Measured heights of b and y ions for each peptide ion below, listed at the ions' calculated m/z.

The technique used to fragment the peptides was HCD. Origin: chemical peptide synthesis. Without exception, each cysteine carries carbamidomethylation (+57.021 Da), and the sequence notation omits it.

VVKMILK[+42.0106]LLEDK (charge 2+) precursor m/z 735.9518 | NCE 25
pk 636.8834 1000 "y10²⁺"
pk 1144.6646 370 "y9"
pk 900.5400 270 "y7"
pk 1013.6241 230 "y8"
pk 686.4176 150 "y11²⁺"
pk 787.4560 150 "y6"
pk 1272.7595 140 "y10"
pk 458.2795 130 "b4"
pk 571.3636 130 "b5"
pk 1080.7213 130 "b9"
pk 391.1823 120 "y3"
pk 262.1397 110 "y2"
pk 1209.7639 110 "b10"
pk 617.3505 100 "y5"
pk 504.2664 90 "y4"
pk 684.4477 90 "b6"
pk 967.6373 80 "b8"
pk 1324.7909 80 "b11"
pk 854.5532 70 "b7"
pk 147.1128 60 "y1"
pk 199.1441 60 "b2"
pk 327.2391 60 "b3"

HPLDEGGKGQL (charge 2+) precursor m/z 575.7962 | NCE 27
pk 507.2667 1000 "y10²⁺"
pk 235.1190 840 "b2"
pk 916.4734 600 "y9"
pk 1013.5262 460 "y10"
pk 510.2489 360 "b10²⁺"
pk 803.3893 260 "y8"
pk 834.4105 130 "b8"
pk 132.1019 100 "y1"
pk 706.3155 100 "b7"
pk 463.2299 90 "b4"
pk 559.3198 90 "y6"
pk 688.3624 90 "y7"
pk 317.1819 60 "y3"
pk 446.2196 50 "b9²⁺"
pk 891.4319 50 "b9"
pk 260.1605 40 "y2"
pk 348.2030 40 "b3"
pk 445.2769 40 "y4"
pk 592.2725 40 "b5"

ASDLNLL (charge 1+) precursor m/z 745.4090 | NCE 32
pk 274.1034 1000 "b3"
pk 501.2303 480 "b5"
pk 614.3144 470 "b6"
pk 387.1874 280 "b4"
pk 245.1860 80 "y2"
pk 159.0764 60 "b2"
pk 359.2289 40 "y3"

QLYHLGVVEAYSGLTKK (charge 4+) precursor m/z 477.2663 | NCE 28
pk 633.3930 1000 "y6"
pk 546.3610 600 "y5"
pk 796.4564 330 "y7"
pk 317.2001 320 "y6²⁺"
pk 498.7717 290 "y9²⁺"
pk 434.2504 280 "y8²⁺"
pk 548.3058 260 "y10²⁺"
pk 398.7318 250 "y7²⁺"
pk 376.2554 230 "y3"
pk 867.4935 200 "y8"
pk 520.2822 160 "b9²⁺"
pk 626.3508 140 "y12²⁺"
pk 147.1128 120 "y1"
pk 489.3395 120 "y4"
pk 273.6841 110 "y5²⁺"
pk 275.2078 110 "y2"
pk 996.5360 100 "y9"
pk 555.6384 90 "y15³⁺"
pk 811.4461 80 "b7"
pk 365.8730 70 "y10³⁺"
pk 501.2840 60 "y14³⁺"
pk 555.8007 60 "b10²⁺"
pk 455.7609 50 "b8²⁺"
pk 542.2722 50 "b4"
pk 406.2267 40 "b7²⁺"
pk 597.8401 40 "y11²⁺"
pk 637.3324 40 "b11²⁺"
pk 682.8928 40 "y13²⁺"
pk 712.3777 40 "b6"
pk 242.1499 30 "b2"
pk 245.1734 30 "y4²⁺"
pk 593.3331 30 "y16³⁺"
pk 1039.5571 30 "b9"
pk 1095.6045 30 "y10"
pk 1110.5942 30 "b10"
pk 356.6925 20 "b6²⁺"
pk 587.3174 20 "b16³⁺"
pk 751.4223 20 "y14²⁺"
pk 910.5145 20 "b8"
pk 455.5977 10 "y13³⁺"

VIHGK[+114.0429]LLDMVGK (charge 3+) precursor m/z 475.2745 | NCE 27
pk 549.2701 1000 "y5"
pk 606.3319 820 "y10²⁺"
pk 662.3542 700 "y6"
pk 204.1343 460 "y2"
pk 434.2432 360 "y4"
pk 662.8739 340 "y11²⁺"
pk 775.4382 260 "y7"
pk 303.2027 250 "y3"
pk 350.2187 240 "b3"
pk 381.7347 220 "b6²⁺"
pk 762.4621 180 "b6"
pk 147.1128 160 "y1"
pk 213.1598 160 "b2"
pk 438.2767 150 "b7²⁺"
pk 649.3780 130 "b5"
pk 331.6807 90 "y6²⁺"
pk 537.8024 90 "y9²⁺"
pk 325.1927 60 "b5²⁺"
pk 495.7902 60 "b8²⁺"
pk 509.2917 60 "y8²⁺"
pk 1074.5975 60 "y9"
pk 561.3104 40 "b9²⁺"
pk 610.8446 40 "b10²⁺"
pk 1121.6135 40 "b9"
pk 407.2401 30 "b4"

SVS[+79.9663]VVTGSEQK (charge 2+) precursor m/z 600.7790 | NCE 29
pk 649.3151 1000 "y6"
pk 748.3835 980 "y7"
pk 1014.4503 380 "y9"
pk 548.2675 370 "y5"
pk 187.1077 300 "b2"
pk 847.4520 170 "y8"
pk 275.1714 120 "y2"
pk 354.1061 120 "b3"
pk 147.1128 90 "y1"
pk 491.2460 80 "y4"
pk 404.2140 40 "y3"
pk 374.6954 30 "y7²⁺"
pk 453.1745 30 "b4"
pk 653.2906 20 "b6"

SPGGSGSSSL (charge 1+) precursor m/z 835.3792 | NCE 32
pk 748.3472 1000 "y9"
pk 443.1885 560 "b6"
pk 530.2205 500 "b7"
pk 299.1350 480 "b4"
pk 386.1670 420 "b5"
pk 185.0921 320 "b2"
pk 617.2526 310 "b8"
pk 704.2845 300 "b9"
pk 594.2729 230 "y7"
pk 651.2944 200 "y8"
pk 242.1135 160 "b3"
pk 537.2515 160 "y6"
pk 219.1339 140 "y2"
pk 306.1660 130 "y3"
pk 393.1980 80 "y4"

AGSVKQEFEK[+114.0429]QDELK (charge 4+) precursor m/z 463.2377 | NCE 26
pk 593.6355 1000 "y14³⁺"
pk 574.6284 870 "y13³⁺"
pk 504.2664 310 "y4"
pk 260.1969 300 "y2"
pk 632.3250 280 "y5"
pk 129.0659 270 "b2"
pk 768.3887 210 "y11²⁺"
pk 147.1128 200 "y1"
pk 568.6127 200 "b14³⁺"
pk 575.7906 180 "y8²⁺"
pk 437.7351 160 "y6²⁺"
pk 545.6177 120 "y12³⁺"
pk 874.4629 110 "y6"
pk 502.2564 100 "y7²⁺"
pk 389.2395 80 "y3"
pk 700.3624 80 "b7"
pk 512.5948 70 "y11³⁺"
pk 817.9229 60 "y12²⁺"
pk 1003.5055 60 "y7"
pk 216.0979 50 "b3"
pk 571.3198 40 "b6"
pk 609.8093 40 "b10²⁺"
pk 704.3412 40 "y10²⁺"
pk 315.1663 30 "b4"
pk 427.2103 30 "y9³⁺"
pk 443.2613 30 "b5"
pk 640.3119 30 "y9²⁺"
pk 731.3521 30 "b12²⁺"
pk 350.6848 20 "b7²⁺"
pk 406.8753 20 "b10³⁺"
pk 488.7404 20 "b9²⁺"
pk 795.8734 20 "b13²⁺"
pk 487.9038 10 "b12³⁺"
pk 847.4308 10 "b8"

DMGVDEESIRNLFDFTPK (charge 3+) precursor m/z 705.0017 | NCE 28
pk 933.9653 1000 "y16²⁺"
pk 855.9203 590 "y14²⁺"
pk 304.0962 210 "b3"
pk 244.1656 170 "y2"
pk 247.0747 160 "b2"
pk 905.4545 120 "y15²⁺"
pk 798.4069 110 "y13²⁺"
pk 492.2816 80 "y4"
pk 403.1646 50 "b4"
pk 733.8856 50 "y12²⁺"
pk 669.3643 40 "y11²⁺"
pk 867.4611 40 "y7"
pk 345.2133 30 "y3"
pk 754.3770 30 "y6"
pk 147.1128 20 "y1"
pk 434.2342 20 "y7²⁺"
pk 607.3086 20 "y5"
pk 569.3062 10 "y9²⁺"
pk 625.8482 10 "y10²⁺"

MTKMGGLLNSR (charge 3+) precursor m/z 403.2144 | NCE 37
pk 376.1939 1000 "y3"
pk 489.2780 670 "y4"
pk 847.4454 630 "y8"
pk 716.4050 530 "y7"
pk 175.1190 430 "y1"
pk 262.1510 280 "y2"
pk 361.1904 100 "b3"
pk 659.3835 90 "y6"
pk 488.2738 50 "y9²⁺"
pk 606.2738 50 "b6"
pk 602.3621 40 "y5"
pk 233.0954 30 "b2"
pk 719.3578 20 "b7"
pk 492.2309 10 "b4"

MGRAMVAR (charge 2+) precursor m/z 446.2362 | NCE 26
pk 717.3535 1000 "b7"
pk 175.1190 970 "y1"
pk 547.3021 630 "y5"
pk 646.3163 490 "b6"
pk 345.1703 210 "b3"
pk 476.2650 180 "y4"
pk 547.2479 130 "b5"
pk 246.1561 110 "y2"
pk 345.2245 100 "y3"
pk 189.0692 80 "b2"
pk 352.2052 70 "y6²⁺"
pk 380.7160 60 "y7²⁺"
pk 416.2075 50 "b4"
pk 274.1276 30 "b5²⁺"
pk 323.6618 30 "b6²⁺"
pk 359.1804 30 "b7²⁺"